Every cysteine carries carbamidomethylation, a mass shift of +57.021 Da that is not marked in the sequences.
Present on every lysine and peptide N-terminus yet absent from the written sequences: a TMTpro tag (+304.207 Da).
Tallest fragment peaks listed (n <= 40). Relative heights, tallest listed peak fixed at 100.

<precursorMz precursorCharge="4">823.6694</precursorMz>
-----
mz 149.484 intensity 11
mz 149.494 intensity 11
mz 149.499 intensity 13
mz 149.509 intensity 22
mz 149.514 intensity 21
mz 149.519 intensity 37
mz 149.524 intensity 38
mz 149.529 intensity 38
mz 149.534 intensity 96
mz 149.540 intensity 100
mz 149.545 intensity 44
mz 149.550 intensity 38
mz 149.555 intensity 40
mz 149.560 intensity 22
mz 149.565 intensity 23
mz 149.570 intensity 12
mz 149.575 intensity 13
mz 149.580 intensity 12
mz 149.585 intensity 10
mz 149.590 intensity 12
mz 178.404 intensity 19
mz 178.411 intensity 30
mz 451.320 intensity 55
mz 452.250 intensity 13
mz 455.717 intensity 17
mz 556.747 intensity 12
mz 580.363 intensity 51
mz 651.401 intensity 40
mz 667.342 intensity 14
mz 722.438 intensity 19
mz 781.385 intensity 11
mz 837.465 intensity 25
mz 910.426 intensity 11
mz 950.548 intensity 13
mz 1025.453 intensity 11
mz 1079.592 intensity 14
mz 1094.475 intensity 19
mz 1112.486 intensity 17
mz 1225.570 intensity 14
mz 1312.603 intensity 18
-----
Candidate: M[Oxidation]TNNEDSLSPTSSTLSNLELDAAEK (confident)
Elemental formula: C124[13C]14H229N31[15N]4O54S | Monoisotopic mass: 3290.6321 Da | Precursor mass error: +5.0 ppm | Intensity explained: 33% | Cleavages seen: 15 of 24 | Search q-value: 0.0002 | Organism: Homo sapiens | Measured neutral mass: 3290.648 Da
What each peak is: y1 (451.320) | b1 (452.250) | y2 (580.363) | y3 (651.401) | b3 (667.342) | y4 (722.438) | b4 (781.385) | y5 (837.465) | b5 (910.426) | y6 (950.548) | b6 (1025.453) | y7 (1079.592) | b7-H2O (1094.475) | b7 (1112.486) | b8 (1225.570) | b9 (1312.603)

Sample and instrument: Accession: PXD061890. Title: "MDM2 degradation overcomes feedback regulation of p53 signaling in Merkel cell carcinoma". The sample material stems from Homo sapiens. enzyme=trypsin. Acquired on Orbitrap Fusion Lumos with HCD.